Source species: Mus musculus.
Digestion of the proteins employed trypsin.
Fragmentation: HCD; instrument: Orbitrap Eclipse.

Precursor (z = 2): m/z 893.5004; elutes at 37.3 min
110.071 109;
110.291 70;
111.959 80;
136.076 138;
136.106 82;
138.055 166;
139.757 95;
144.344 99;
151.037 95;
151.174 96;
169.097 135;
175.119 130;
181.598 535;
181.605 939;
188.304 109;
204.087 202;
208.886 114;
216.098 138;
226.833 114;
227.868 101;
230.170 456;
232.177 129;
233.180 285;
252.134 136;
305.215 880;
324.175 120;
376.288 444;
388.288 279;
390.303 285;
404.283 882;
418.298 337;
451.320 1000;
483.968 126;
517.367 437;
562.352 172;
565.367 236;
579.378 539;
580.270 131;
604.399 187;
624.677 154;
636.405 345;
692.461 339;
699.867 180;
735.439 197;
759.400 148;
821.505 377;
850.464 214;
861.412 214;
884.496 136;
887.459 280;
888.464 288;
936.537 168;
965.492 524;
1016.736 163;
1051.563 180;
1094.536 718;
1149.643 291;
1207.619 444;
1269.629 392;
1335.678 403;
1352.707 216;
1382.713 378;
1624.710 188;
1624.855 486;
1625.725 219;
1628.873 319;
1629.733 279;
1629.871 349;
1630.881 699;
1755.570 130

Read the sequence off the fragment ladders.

Given a precursor m/z of 893.5004 and a charge of 2+, the neutral mass equals 1784.986 Da.

y ladder from the C-terminus, baseline water + proton = 19.018:
y1 451.320: +432.302 = K(+304.21)
y2 579.378: +128.058 = Q
y3 692.461: +113.083 = L/I
y4 821.505: +129.044 = E
y5 936.537: +115.032 = D
y6 1051.563: +115.026 = D
y8 1269.629: +218.066 = a gap, perhaps A + M(+15.99), or M + S
y9 1382.713: +113.084 = L/I
Whole peptide (MH+) minus the last y ion: 403.28 = V with the terminal +304.21

Reading from the N-terminal end, the b series starts at a proton (1.007):
b1 404.283: +403.276 = V with the terminal +304.21
b2 517.367: +113.084 = L/I
b3 604.399: +87.032 = S
b4 735.439: +131.040 = M
b5 850.464: +115.025 = D
b6 965.492: +115.028 = D
b7 1094.536: +129.044 = E
b8 1207.619: +113.083 = L/I
b9 1335.678: +128.059 = Q
MH+ minus water minus the last b ion: 432.30 = K(+304.21)

The sequence assigned to this spectrum is [TMTpro]-VLSMDDEIQK[TMTpro], and its computed mass is 1784.984 Da. Note that the steps do not separate L from I.

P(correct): 0.99
Explained peaks:
451.320,y1
404.283,b1
305.215,cleaved tag
1094.536,b7
579.378,y2
965.492,b6
376.288,a1
1207.619,b8
517.367,b2
1335.678,b9
1269.629,y8
1382.713,y9
821.505,y4
692.461,y3
850.464,b5
735.439,b4
604.399,b3
1051.563,y6
562.352,y2-17
936.537,y5
884.496,prec-18^2